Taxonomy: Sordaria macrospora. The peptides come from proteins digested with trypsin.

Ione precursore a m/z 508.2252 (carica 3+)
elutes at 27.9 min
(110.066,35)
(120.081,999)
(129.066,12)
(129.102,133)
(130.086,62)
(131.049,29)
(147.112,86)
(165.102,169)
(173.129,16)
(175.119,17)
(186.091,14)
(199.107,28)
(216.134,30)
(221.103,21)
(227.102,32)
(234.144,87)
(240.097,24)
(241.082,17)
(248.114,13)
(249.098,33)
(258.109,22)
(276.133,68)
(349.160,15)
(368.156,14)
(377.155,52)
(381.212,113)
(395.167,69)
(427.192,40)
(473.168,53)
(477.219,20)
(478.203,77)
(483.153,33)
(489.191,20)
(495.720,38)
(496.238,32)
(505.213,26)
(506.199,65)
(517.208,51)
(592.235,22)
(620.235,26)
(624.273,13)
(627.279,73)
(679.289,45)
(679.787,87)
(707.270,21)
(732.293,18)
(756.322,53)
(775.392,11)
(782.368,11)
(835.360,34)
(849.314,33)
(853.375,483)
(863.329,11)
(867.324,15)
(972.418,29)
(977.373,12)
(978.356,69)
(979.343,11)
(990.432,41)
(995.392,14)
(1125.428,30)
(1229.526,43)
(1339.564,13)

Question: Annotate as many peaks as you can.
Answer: 120.081 (imm F); 853.375 (y7); 129.102 (y1-H2O); 381.212 (y3); 234.144 (y2); 147.112 (y1); 627.279 (y5); 395.167 (internal-EQH); 276.133 (b2); 130.086 (y1-NH3); 756.322 (y6); 473.168 (internal-PEMD); 377.155 (internal-EQH-H2O); 679.289 (y11-H2O²⁺); 1229.526 (y10-H2O); 990.432 (y8); 427.192 (y7²⁺); 495.720 (y8²⁺); 835.360 (y7-H2O); 227.102 (internal-PE); 496.238 (y4); 216.134 (y2-H2O); 1125.428 (b9-NH3); 972.418 (y8-H2O); 199.107 (internal-PE-CO); 620.235 (internal-PEMDF); 505.213 (b8-H2O²⁺); 240.097 (internal-QE-H2O); 258.109 (internal-QE); 707.270 (internal-PEMDFS); 624.273 (y10²⁺)

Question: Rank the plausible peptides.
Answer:
1. FQEQHPEMDFSK (very strong, 99%)

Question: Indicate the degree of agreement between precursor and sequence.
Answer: Calculation gives m/z 508.2259, hence an error of -1.3 ppm.

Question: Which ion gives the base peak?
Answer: m/z 120.081 represents imm F, namely the immonium ion of phenylalanine.

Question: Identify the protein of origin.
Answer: Nuclear movement protein nudC (SMACR_05775, A0A8S8ZL94), residues 177 to 188.